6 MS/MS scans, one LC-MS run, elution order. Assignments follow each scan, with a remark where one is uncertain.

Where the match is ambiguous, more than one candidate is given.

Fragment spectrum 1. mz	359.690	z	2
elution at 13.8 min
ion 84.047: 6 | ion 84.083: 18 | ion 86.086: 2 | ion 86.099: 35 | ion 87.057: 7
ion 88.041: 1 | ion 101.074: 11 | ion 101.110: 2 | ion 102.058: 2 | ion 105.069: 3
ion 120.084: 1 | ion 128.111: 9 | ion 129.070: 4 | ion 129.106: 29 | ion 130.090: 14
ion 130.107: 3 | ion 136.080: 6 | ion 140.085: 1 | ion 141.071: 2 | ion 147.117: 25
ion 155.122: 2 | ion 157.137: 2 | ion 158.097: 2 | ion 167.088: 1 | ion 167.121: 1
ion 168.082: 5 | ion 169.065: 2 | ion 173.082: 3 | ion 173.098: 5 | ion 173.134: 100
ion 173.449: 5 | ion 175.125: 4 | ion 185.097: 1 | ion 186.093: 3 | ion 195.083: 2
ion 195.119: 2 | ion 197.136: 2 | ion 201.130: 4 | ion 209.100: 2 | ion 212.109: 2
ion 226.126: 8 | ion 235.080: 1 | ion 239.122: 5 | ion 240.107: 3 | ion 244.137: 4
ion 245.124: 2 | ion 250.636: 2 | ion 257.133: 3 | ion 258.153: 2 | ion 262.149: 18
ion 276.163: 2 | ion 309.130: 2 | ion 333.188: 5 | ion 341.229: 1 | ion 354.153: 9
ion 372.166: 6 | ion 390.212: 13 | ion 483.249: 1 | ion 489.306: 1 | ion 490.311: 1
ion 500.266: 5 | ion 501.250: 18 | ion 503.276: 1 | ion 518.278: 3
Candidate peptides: no reliable match

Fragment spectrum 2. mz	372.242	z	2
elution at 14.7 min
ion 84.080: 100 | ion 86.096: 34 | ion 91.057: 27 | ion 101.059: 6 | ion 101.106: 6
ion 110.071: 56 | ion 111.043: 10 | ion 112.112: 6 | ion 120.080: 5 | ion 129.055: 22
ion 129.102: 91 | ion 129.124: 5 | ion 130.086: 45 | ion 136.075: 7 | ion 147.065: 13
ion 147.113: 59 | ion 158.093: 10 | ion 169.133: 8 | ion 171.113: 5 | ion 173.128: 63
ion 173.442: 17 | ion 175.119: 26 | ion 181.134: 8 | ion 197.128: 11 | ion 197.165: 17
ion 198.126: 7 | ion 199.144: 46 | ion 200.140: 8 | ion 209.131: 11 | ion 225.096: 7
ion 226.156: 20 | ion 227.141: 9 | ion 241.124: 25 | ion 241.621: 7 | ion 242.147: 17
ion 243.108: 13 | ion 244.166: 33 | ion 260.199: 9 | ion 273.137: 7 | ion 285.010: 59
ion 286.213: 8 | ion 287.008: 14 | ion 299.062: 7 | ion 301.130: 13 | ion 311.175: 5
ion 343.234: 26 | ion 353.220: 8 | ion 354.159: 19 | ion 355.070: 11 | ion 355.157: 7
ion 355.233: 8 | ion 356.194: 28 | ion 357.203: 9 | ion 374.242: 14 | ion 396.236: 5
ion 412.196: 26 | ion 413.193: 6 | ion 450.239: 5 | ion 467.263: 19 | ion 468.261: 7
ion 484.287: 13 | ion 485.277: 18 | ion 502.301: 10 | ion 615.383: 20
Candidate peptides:
- KAGLNLK | 85%
Peaks accounted for: {"immonium K-NH3": 84.080, "immonium L/I": 86.096, "a(1)": 101.106, "y(1)-H2O": 129.102, "y(1)-NH3": 130.086, "y(1)": 147.113, "b(2)": 200.140, "y(4)++": 244.166, "y(2)": 260.199, "b(4)-NH3": 353.220, "int AGLN": 356.194, "y(3)": 374.242, "b(5)-NH3": 467.263, "b(5)": 484.287, "y(6)": 615.383}

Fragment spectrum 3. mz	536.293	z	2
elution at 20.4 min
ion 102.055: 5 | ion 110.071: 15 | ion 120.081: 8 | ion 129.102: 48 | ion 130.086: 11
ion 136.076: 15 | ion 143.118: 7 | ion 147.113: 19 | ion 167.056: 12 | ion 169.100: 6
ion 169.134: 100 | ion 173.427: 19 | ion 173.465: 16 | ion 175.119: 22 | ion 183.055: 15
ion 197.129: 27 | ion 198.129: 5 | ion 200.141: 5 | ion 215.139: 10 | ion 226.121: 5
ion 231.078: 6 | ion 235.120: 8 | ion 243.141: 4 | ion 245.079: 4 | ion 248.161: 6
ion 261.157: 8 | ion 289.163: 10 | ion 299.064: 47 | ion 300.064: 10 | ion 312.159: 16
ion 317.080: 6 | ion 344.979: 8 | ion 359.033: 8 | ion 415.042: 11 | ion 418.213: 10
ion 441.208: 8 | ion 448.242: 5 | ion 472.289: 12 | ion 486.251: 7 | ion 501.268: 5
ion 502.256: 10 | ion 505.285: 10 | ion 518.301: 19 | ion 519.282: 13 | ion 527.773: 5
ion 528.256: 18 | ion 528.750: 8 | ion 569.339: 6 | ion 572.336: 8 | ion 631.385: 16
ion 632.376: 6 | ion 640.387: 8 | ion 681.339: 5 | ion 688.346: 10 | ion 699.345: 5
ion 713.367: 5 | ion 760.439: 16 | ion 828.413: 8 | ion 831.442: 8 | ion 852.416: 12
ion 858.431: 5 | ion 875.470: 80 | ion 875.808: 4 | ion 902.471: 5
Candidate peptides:
- VPDLRNETK | 30%
Peaks accounted for: {"immonium E": 102.055, "y(1)-H2O": 129.102, "y(1)-NH3": 130.086, "y(1)": 147.113, "a(2)": 169.134, "b(2)": 197.129, "y(2)": 248.161, "b(3)": 312.159, "prec-NH3++": 527.773, "y(6)": 760.439, "y(7)-NH3": 858.431, "y(7)": 875.470}

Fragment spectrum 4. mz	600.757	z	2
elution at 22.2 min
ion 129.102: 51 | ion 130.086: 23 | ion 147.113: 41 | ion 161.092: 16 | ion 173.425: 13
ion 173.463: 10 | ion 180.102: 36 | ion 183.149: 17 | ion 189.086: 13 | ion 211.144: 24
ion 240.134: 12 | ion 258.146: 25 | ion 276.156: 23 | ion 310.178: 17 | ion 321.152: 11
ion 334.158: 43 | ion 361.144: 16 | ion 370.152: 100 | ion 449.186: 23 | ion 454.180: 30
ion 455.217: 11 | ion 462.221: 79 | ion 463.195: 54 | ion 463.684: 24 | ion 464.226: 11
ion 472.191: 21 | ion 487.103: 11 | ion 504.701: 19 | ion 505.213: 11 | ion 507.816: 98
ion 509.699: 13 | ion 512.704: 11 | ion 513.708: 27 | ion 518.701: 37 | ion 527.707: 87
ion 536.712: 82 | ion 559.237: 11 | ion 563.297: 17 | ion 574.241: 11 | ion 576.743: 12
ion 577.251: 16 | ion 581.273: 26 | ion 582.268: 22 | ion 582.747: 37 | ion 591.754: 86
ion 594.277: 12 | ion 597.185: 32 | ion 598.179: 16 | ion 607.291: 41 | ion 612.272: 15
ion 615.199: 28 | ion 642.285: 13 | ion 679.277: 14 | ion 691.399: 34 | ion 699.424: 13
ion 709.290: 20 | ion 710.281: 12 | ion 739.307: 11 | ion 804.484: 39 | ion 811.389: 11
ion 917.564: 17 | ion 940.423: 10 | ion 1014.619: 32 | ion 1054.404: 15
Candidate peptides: not identified

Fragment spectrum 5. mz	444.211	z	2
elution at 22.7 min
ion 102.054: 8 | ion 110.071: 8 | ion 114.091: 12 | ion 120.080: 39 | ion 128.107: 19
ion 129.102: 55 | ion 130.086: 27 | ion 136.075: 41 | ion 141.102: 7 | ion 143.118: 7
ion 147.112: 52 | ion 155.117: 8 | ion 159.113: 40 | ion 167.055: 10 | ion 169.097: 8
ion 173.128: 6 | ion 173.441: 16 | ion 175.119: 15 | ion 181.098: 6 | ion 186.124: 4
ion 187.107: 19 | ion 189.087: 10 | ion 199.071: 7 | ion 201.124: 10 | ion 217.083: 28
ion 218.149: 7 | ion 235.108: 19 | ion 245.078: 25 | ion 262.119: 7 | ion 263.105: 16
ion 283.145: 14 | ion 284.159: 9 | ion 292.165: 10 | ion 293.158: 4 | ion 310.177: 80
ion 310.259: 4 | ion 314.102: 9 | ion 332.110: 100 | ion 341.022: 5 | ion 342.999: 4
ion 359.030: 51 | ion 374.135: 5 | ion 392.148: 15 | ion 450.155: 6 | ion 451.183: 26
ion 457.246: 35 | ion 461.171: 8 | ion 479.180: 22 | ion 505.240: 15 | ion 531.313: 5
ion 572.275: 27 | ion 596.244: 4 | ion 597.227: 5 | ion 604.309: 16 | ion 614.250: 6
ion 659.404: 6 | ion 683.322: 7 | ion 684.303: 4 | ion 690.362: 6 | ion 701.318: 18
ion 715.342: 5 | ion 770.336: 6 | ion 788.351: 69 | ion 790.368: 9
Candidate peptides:
- VSEDFYK | 98%
Peaks accounted for: {"immonium E": 102.054, "immonium F": 120.080, "y(1)-H2O": 129.102, "y(1)-NH3": 130.086, "immonium Y": 136.075, "y(1)": 147.112, "a(2)": 159.113, "b(2)-H2O": 169.097, "b(2)": 187.107, "y(2)-H2O": 292.165, "y(2)": 310.177, "int SED-H2O": 314.102, "int SED": 332.110, "int EDF-H2O": 374.135, "int EDF": 392.148, "y(3)": 457.246, "int SEDF": 479.180, "y(4)": 572.275, "y(5)": 701.318, "y(6)-H2O": 770.336, "y(6)": 788.351}

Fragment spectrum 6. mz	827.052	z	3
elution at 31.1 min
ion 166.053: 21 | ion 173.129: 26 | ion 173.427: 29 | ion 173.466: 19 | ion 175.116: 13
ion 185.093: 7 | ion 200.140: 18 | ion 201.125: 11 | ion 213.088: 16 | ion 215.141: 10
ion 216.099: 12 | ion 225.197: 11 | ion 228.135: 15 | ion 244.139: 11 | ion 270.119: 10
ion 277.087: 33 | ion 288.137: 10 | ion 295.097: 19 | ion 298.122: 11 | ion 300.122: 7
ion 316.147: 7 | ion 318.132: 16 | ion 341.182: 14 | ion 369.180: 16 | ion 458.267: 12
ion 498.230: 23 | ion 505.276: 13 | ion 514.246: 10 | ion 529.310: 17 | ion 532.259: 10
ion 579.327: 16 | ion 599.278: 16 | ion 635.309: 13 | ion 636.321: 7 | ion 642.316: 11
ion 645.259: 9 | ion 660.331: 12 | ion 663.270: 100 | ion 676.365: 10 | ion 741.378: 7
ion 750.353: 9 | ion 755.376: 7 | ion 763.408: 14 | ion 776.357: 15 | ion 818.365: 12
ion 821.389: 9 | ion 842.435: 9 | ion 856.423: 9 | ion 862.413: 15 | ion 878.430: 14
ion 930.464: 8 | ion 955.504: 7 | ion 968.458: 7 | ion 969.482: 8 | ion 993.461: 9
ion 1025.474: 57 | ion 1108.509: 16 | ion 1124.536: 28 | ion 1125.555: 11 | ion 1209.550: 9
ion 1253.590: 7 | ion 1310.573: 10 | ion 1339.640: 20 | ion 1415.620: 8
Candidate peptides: no reliable match

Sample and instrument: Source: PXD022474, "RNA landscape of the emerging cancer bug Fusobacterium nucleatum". Origin (species): Fusobacterium nucleatum subsp. nucleatum ATCC 23726. The study maps the RNA landscape of Fusobacterium nucleatum and tests the regulatory sRNA FoxI by proteomics. Total protein or outer membrane fractions were analysed from bacteria carrying an empty vector, a FoxI overexpression plasmid, or a plasmid expressing the mutant FoxI-3C, with a gel region of interest analysed. Sample details: strain: ATCC 23726. The protease here was trypsin. Which instrument and fragmentation? Orbitrap Fusion and HCD.